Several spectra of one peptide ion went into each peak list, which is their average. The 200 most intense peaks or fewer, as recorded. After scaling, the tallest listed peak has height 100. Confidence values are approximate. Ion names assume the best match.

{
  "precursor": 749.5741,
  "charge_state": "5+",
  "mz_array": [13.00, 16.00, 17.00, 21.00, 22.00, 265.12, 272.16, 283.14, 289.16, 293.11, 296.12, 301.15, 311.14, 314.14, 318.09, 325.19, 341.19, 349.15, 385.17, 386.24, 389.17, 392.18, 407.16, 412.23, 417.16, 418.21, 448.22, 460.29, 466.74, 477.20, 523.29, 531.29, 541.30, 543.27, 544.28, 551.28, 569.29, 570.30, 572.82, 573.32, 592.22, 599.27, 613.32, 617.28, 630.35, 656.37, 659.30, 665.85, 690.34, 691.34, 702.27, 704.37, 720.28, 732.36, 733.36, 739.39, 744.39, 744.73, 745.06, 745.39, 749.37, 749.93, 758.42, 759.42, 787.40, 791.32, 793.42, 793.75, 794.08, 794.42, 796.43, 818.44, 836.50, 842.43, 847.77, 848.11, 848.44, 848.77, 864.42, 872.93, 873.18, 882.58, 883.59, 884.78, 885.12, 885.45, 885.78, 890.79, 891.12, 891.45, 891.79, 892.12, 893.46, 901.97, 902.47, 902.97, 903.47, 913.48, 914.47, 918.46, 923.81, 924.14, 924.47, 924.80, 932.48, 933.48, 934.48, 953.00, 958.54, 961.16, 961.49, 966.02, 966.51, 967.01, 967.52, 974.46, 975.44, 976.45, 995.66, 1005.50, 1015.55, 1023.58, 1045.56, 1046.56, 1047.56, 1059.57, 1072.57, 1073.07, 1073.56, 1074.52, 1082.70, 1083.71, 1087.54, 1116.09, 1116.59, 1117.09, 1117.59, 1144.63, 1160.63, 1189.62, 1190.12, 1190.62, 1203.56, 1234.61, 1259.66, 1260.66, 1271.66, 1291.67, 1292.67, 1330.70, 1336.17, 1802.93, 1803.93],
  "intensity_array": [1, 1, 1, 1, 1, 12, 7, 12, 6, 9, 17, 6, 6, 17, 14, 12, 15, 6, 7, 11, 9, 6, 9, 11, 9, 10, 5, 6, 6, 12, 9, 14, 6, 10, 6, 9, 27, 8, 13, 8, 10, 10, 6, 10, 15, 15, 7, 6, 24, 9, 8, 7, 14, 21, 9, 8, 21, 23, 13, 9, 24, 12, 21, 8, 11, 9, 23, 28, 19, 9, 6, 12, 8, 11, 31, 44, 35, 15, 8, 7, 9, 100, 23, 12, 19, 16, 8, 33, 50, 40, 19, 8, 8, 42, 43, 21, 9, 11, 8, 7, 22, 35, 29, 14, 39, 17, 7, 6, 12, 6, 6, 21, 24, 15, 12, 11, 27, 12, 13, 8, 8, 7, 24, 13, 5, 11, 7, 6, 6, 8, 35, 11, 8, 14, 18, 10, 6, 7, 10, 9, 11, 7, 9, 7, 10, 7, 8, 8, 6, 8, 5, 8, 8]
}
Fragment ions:
265.12 → internal EY-CO
283.14 → internal YF-CO
293.11 → internal EY
296.12 → internal PSE-H2O
301.15 → internal SNV
311.14 → internal YF
314.14 → internal PSE
341.19 → y3
349.15 → internal FSN
385.17 → internal APSE
392.18 → internal VEY
407.16 → internal YN[+0.9840]Q
412.23 → y4
448.22 → internal FSNV
466.74 → y8++
477.20 → internal PSEY
523.29 → y9++
541.30 → a6
543.27 → y5
544.28 → internal PDLFA
551.28 → b6-H2O
569.29 → b6
570.30 → b6 M+1
572.82 → y10++
573.32 → y10++ M+1
592.22 → internal PSEYN[+0.9840]
659.30 → internal PDLFAD
665.85 → y12++
690.34 → y6
691.34 → y6 M+1
704.37 → a7
720.28 → internal PSEYN[+0.9840]Q
732.36 → b7
733.36 → b7 M+1
739.39 → y13++
744.39 → y20+++
744.73 → y20+++ M+1
745.06 → y20+++ M+2
745.39 → y20+++ M+3
793.42 → y21+++
793.75 → y21+++ M+1
794.08 → y21+++ M+2
794.42 → y21+++ M+3
818.44 → y7
847.77 → y22+++
848.11 → y22+++ M+1
848.44 → y22+++ M+2
848.77 → y22+++ M+3
890.79 → y23+++
891.12 → y23+++ M+1
891.45 → y23+++ M+2
891.79 → y23+++ M+3
893.46 → y16-NH3++
901.97 → y16++
902.47 → y16++ M+1
902.97 → y16++ M+2
903.47 → y16++ M+3
923.81 → y24+++
924.14 → y24+++ M+1
924.47 → y24+++ M+2
924.80 → y24+++ M+3
932.48 → y8
933.48 → y8 M+1
934.48 → y8 M+2
966.02 → y17++
966.51 → y17++ M+1
967.01 → y17++ M+2
967.52 → y17++ M+3
975.44 → b9
976.45 → b9 M+1
1015.55 → y18++
1045.56 → y9
1046.56 → y9 M+1
1047.56 → y9 M+2
1072.57 → y19++
1073.07 → y19++ M+1
1073.56 → y19++ M+2
1074.52 → b10
1116.09 → y20++
1116.59 → y20++ M+1
1117.09 → y20++ M+2
1117.59 → y20++ M+3
1144.63 → y10
1189.62 → y21++
1190.12 → y21++ M+1
1190.62 → y21++ M+2
1203.56 → b11
1259.66 → y11
1260.66 → y11 M+1
1330.70 → y12
1802.93 → y16
1803.93 → y16 M+1
Proposed peptide: LAAPSEYN[+0.9840]QVEYFSNVKPDLFADVINKFMAHGK (0.99)
Formula: C172H255N41O51S
Intensity explained: 67%
Bonds covered: 22 of 32
Protein: Cytochrome bo(3) ubiquinol oxidase subunit 2 (cyoA, P0ABJ1)
Protein's organism: Escherichia coli

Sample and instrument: Species of origin: Escherichia coli. Note that fragmentation was by HCD.